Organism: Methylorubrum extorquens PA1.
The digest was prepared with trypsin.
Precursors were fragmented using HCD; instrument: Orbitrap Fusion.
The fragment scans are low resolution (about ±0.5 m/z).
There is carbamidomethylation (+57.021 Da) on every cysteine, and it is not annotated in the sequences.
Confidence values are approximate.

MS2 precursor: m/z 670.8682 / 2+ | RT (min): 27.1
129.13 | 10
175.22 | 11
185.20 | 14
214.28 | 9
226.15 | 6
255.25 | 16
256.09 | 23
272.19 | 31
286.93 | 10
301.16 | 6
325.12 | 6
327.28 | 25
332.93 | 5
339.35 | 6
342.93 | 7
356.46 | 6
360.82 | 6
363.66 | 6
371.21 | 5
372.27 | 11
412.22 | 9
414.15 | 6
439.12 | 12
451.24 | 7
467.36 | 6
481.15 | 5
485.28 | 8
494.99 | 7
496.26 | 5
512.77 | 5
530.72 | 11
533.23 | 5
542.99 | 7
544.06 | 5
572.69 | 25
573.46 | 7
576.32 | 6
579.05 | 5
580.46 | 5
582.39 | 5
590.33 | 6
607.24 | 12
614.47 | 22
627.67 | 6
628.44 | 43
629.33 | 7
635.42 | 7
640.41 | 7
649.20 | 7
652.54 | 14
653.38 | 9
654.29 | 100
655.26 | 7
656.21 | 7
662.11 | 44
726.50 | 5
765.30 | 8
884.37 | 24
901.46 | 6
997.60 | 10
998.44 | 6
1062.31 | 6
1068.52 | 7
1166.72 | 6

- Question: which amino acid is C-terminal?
  Arginine [R].

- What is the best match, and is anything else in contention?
  LAAALSAEERGPR
Certainty: high, 99%

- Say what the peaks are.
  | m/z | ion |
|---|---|
| 175.22 | y1+ |
| 272.19 | y2+ |
| 485.28 | y4+ |
| 614.47 | y5+ |
| 372.27 | y6++ |
| 901.46 | y8+ |
| 451.24 | y8++ |
| 579.05 | y11++ |
| 185.20 | b2+ |
| 256.09 | b3+ |
| 327.28 | b4+ |
| 1166.72 | b12+ |
| 255.25 | y2-NH3+ |
| 467.36 | y4-H2O+ |
| 726.50 | y6-NH3+ |
| 997.60 | y9-NH3+ |
| 1068.52 | y10-NH3+ |
| 580.46 | b7-H2O+ |
| 662.11 | parent-H2O++ |
| 998.44 | y9-NH3+ iso1 |

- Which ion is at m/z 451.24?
  The m/z 451.24 peak is y8++, meaning the last 8 residues (SAEERGPR), charge 2+.

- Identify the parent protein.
  4-alpha-glucanotransferase (KEC54_15260, A0AAX3W919), residues 694 to 706; the same sequence is also encoded elsewhere (other genes: 1).

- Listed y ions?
  y1, y2, y4, y5, y6, y8 and y11.